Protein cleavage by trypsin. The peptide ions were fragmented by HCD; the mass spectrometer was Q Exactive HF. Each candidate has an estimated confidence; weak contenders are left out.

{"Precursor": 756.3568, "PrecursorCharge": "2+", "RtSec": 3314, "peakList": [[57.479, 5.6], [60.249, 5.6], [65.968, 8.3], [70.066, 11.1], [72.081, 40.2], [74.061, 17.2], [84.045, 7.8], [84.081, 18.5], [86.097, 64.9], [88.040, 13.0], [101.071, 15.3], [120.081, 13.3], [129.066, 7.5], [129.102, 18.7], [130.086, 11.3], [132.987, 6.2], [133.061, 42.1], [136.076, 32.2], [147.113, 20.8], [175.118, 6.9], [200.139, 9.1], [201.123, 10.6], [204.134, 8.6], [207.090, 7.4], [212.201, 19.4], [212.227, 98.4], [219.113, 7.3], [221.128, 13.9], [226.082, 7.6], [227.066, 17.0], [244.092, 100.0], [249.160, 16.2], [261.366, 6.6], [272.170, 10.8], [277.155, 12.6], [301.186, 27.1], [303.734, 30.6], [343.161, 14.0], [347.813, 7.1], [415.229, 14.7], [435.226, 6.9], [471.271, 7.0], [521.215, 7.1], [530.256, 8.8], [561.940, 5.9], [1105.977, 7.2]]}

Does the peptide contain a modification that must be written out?
Modifications to report: none.

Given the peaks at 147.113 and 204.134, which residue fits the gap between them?
The gap is 57.021, which matches glycine (G), residue mass 57.021.

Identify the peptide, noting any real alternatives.
#1 DQVTDFYLDNPGK (0.99)

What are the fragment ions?
- immonium P, 70.066
- immonium V, 72.081
- immonium T, 74.061
- immonium Q-NH3, 84.045
- immonium K-NH3, 84.081
- immonium L/I, 86.097
- a1, 88.040
- immonium Q, 101.071
- immonium F, 120.081
- y1-H2O, 129.102
- y1-NH3, 130.086
- immonium Y, 136.076
- y1, 147.113
- internal VT, 201.123
- y2, 204.134
- b2-H2O, 226.082
- b2-NH3, 227.066
- b2, 244.092
- internal YL-CO, 249.160
- internal YL, 277.155
- y3, 301.186
- b3, 343.161
- y4, 415.229
- y5, 530.256

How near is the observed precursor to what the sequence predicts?
A theoretical m/z of 756.3543 puts the error at +3.3 ppm.

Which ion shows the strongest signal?
m/z 244.092 is labelled b2, which refers to the first 2 residues (DQ), charge 1+.

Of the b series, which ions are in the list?
b2 and b3.

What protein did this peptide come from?
ATP-binding subunit ClpA (ClpA) (FTRO_0080070, A0A3F3H4L1), residues 677 to 689.